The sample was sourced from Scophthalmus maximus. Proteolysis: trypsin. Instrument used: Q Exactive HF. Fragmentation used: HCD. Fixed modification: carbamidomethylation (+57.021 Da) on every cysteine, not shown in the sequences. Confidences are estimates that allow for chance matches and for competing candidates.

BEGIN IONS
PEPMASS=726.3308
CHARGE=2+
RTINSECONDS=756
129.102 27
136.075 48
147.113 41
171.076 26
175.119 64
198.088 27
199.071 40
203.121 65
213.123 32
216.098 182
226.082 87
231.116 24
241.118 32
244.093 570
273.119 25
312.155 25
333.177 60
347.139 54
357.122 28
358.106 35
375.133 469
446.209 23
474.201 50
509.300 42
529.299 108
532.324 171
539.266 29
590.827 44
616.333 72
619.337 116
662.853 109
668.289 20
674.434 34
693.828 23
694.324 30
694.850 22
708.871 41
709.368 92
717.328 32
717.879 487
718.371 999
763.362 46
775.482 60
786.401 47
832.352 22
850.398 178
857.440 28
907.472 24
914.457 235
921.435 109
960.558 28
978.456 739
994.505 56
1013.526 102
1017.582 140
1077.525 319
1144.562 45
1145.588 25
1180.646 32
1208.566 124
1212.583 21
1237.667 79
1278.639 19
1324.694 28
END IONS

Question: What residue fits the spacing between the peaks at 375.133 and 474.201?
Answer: Gap: 99.068 | Match: valine (V) | Residue mass: 99.068

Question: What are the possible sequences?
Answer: NEMVGASM[+15.9949]SPVGEK
Reliability: 99%
Lower-ranked matches: none

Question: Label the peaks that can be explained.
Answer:
- 978.456: y(10)
- 244.093: b(2)
- 375.133: b(3)
- 1077.525: y(11)
- 914.457: y(10)-CH4SO
- 216.098: a(2)
- 850.398: y(8)
- 1208.566: y(12)
- 921.435: y(9)
- 529.299: y(5)
- 1013.526: y(11)-CH4SO
- 226.082: b(2)-H2O
- 616.333: y(6)
- 203.121: MV-CO internal
- 333.177: y(3)
- 347.139: a(3)
- 474.201: b(4)
- 786.401: y(8)-CH4SO
- 763.362: y(7)
- 1144.562: y(12)-CH4SO
- 147.113: y(1)
- 358.106: b(3)-NH3
- 717.328: prec-H2O++
- 539.266: y(11)++
- 357.122: b(3)-H2O
- 857.440: y(9)-CH4SO
- 129.102: y(1)-H2O
- 231.116: MV internal
- 446.209: a(4)

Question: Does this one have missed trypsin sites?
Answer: It has none.